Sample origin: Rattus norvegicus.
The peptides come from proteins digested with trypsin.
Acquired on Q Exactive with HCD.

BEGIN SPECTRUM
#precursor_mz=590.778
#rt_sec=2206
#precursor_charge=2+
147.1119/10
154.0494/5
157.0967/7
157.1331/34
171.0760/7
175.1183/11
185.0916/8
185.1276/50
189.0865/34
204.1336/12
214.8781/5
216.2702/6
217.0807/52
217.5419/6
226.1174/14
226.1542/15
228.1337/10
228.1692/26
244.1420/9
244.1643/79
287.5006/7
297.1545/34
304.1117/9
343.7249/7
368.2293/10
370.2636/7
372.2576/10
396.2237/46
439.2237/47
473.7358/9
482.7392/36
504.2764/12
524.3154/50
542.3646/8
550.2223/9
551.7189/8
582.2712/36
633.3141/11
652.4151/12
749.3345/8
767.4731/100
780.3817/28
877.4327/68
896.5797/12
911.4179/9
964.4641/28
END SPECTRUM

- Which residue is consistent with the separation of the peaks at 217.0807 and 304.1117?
  The interval measures 87.0310 and matches serine (S), residue mass 87.0320.

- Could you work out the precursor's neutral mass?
  That works out to 1179.541 Da: (m/z − 1.00728) × 2.

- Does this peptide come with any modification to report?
  Yes, specifically deamidation on N9.

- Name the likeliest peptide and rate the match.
  1. SESPFEGKN[Deamidated]GK (0.90)

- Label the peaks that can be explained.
  y1 (147.1119); a2 (189.0865); y2 (204.1336); b2 (217.0807); b3 (304.1117); y8^2 (439.2237); y9-18^2 (473.7358); y9^2 (482.7392); y5 (504.2764); prec-17^2 (582.2712); y6 (633.3141); y7 (780.3817); y8 (877.4327); y9 (964.4641)

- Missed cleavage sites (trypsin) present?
  Number missed: 1, directly after K8.

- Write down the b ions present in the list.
  b2 and b3.